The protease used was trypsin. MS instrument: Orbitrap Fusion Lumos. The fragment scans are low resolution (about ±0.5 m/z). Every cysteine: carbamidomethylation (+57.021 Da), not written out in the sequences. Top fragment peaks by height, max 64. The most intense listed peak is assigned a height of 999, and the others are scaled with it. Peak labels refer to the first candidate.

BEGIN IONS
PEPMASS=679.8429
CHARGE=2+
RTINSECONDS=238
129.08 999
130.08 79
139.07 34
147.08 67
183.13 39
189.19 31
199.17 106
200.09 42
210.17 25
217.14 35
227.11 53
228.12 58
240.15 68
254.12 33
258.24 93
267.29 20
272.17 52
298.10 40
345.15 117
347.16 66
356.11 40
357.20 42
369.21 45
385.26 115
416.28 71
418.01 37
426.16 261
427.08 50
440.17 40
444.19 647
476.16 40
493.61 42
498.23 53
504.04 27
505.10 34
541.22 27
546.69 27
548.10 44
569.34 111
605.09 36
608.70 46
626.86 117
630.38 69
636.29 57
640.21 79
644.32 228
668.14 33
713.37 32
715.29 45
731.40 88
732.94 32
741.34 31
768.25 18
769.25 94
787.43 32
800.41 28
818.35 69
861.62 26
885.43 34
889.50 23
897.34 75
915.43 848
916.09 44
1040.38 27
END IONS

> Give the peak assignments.
147.08 y1
347.16 y3
476.16 y4
644.32 y6
731.40 y7
818.35 y8
915.43 y9
636.29 y12^2+
217.14 b2
345.15 b3
444.19 b4
541.22 b5
715.29 b7
129.08 y1-H2O
258.24 y2-H2O
713.37 y7-H2O
800.41 y8-H2O
897.34 y9-H2O
199.17 b2-H2O
426.16 b4-H2O
416.28 a4
427.08 b4-H2O 13C

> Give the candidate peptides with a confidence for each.
SEKVPSSPAEAEK
Certainty: 99%

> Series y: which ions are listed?
y1, y3, y4, y6, y7, y8, y9 and y12.

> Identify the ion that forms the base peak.
The ion observed at m/z 129.08 is y1-H2O. It represents the last residue (K), charge 1+ after loss of water.